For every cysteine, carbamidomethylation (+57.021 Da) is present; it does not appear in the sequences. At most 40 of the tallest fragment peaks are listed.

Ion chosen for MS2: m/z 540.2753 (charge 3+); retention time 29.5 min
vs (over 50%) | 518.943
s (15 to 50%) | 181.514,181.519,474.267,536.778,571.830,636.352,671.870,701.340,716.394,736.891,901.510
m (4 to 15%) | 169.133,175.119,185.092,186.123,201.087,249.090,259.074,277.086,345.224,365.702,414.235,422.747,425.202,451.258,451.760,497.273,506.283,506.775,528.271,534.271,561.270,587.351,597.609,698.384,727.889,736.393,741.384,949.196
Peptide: M(+15.99)EAELQGKELEAVR
How sure: very high, 99%
Modified residues: oxidation on M1 | Molecular formula: C67H115N19O25S | Theoretical neutral mass: 1617.8032 Da | Error: +0.5 ppm | Bonds covered: 11 of 13 | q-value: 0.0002 | Species: Chlamydomonas reinhardtii | Neutral mass: 1617.804 Da
Peak identities: 175.119 [y1], 186.123 [internal GK], 201.087 [internal EA], 249.090 [a2], 259.074 [b2-H2O], 277.086 [b2], 345.224 [y3], 414.235 [y7-NH3++], 422.747 [y7++], 451.258 [y8++], 451.760 [y8++ isotope], 474.267 [y4], 506.283 [y9-H2O++], 506.775 [y9-NH3++], 518.943 [prec-CH4SO+++], 534.271 [prec-H2O+++], 571.830 [y10++], 587.351 [y5], 636.352 [y11++], 671.870 [y12++], 698.384 [y6-H2O], 716.394 [y6], 736.393 [y13++], 736.891 [y13++ isotope], 901.510 [y8]

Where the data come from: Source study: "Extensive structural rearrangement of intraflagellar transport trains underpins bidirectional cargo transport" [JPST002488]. Sample: Chlamydomonas reinhardtii. The sample: strain: CC-4422 (dhc1b-3, mt+); genotype: dhc1b-3 temperature-sensitive dynein-2 heavy chain mutant; material: cilia; treatment: 34 °C for 10 hours, in situ DSSO cross-linking; medium: Tris-acetate-phosphate (TAP); extract: DSSO cross-linked peptides, size exclusion chromatography fraction; fraction: SEC C4. enzyme=trypsin. Spectrometer: Orbitrap Eclipse.